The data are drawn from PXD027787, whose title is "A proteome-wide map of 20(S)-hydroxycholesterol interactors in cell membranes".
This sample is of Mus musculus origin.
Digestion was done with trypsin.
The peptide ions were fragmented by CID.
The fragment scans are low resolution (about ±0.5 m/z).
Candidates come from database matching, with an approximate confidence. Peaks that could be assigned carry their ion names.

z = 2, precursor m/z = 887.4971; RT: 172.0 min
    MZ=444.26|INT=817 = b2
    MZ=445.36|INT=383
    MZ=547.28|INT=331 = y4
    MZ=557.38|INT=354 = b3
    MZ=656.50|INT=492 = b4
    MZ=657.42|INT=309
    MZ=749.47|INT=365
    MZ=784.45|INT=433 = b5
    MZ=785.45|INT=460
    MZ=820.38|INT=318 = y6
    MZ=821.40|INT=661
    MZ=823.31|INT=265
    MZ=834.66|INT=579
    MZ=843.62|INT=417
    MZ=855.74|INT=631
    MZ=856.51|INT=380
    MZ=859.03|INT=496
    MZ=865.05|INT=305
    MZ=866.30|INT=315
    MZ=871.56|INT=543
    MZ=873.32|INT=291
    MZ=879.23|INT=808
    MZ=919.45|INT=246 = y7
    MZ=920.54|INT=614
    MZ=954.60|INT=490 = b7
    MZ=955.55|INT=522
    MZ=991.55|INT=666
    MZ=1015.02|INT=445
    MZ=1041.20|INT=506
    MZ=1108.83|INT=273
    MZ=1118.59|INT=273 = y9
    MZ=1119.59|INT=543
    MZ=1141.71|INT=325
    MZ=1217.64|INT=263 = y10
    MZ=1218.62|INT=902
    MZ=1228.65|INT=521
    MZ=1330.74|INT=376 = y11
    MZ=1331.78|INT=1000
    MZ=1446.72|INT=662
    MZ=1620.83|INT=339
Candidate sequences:
  (+229.16)-VDIVQAVWSPFQR (secure)
Theoretical neutral mass: 1772.9776 Da | Mass error: +1.1 ppm | Matched intensity: 23% | From protein: Vitamin K-dependent gamma-carboxylase (Ggcx, Q9QYC7) | Protein positions: 486-498 | Observed mass: 1772.980 Da